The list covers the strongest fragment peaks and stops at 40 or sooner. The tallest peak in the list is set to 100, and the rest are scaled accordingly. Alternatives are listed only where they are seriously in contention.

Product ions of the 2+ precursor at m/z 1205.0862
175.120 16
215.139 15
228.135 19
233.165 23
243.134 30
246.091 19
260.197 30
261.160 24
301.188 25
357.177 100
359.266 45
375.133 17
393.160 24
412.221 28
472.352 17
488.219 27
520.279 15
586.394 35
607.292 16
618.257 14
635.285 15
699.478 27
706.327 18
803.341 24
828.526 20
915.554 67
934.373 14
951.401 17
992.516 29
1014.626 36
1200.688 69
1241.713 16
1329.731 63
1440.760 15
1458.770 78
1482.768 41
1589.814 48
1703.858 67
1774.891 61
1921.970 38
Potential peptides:
- LENMFANMEEGEVSELNIVLK 99%
Modifications: none
Elemental formula: C104H169N25O36S2
Calculated mass: 2408.1603 Da
Precursor mass error: -1.0 ppm
Protein's organism: Photorhabdus laumondii
Labelled peaks:
- y2, 260.197
- y3, 359.266
- y4, 472.352
- y5, 586.394
- y6, 699.478
- y7, 828.526
- y8, 915.554
- y9, 1014.626
- y11, 1200.688
- y12, 1329.731
- y13, 1458.770
- y14, 1589.814
- y15, 1703.858
- y16, 1774.891
- y17, 1921.970
- b2, 243.134
- b3, 357.177
- b4, 488.219
- b5, 635.285
- b6, 706.327
- b8, 951.401
- y13-H2O, 1440.760
- b5-NH3, 618.257
- b7-NH3, 803.341
- a2, 215.139
- a5, 607.292
- LN internal, 228.135
- NM internal, 246.091
- ENM internal, 375.133
- NMF internal, 393.160

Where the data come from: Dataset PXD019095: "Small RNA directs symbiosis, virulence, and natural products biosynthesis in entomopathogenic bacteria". Species of origin: Photorhabdus laumondii. Enzyme used for proteolysis: trypsin. MS/MS acquired on Q Exactive.